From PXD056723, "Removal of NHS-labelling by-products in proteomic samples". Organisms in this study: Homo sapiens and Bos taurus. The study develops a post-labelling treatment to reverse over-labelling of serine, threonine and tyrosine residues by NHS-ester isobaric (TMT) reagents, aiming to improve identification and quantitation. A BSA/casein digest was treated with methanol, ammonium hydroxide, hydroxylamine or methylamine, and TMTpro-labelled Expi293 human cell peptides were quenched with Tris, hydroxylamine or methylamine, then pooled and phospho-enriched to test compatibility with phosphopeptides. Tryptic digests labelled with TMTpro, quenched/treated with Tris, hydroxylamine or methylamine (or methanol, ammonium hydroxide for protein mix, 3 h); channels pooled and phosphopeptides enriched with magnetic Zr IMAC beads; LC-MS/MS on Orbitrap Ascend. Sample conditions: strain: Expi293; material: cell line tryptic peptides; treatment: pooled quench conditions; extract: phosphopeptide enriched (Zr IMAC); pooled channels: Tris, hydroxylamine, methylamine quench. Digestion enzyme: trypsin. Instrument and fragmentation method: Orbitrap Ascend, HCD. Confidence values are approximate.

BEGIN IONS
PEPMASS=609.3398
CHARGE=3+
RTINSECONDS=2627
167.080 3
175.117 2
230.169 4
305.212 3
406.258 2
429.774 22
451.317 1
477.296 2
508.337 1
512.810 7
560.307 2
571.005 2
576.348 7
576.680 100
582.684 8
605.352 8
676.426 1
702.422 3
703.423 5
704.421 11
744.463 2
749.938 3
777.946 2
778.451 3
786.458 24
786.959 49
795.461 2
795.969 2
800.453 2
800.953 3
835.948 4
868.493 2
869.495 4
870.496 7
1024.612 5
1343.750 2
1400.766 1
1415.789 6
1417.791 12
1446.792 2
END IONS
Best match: (tmtpro)-TAQVPS(ph)PPRGK(tmtpro)
Est. probability: 99%
Modified residues: a TMTpro tag on the N-terminus, phosphorylation on S6 and a TMTpro tag on K11; Chemical formula: C65[13C]14H135N18[15N]4O24P; Theoretical neutral mass: 1825.0108 Da; Mass error: -7.3 ppm; Order not fixed by the main ion series: P5-S6, P7-R9
Identified fragments:
305.212	tag ion
406.258	b1
429.774	y5++
451.317	y1
477.296	b2
508.337	y2
512.810	y7-H3PO4++
576.680	parent-H3PO4+++
605.352	b3
676.426	a4
704.421	b4
744.463	y4-NH3
870.496	b6-H3PO4
1024.612	y7-H3PO4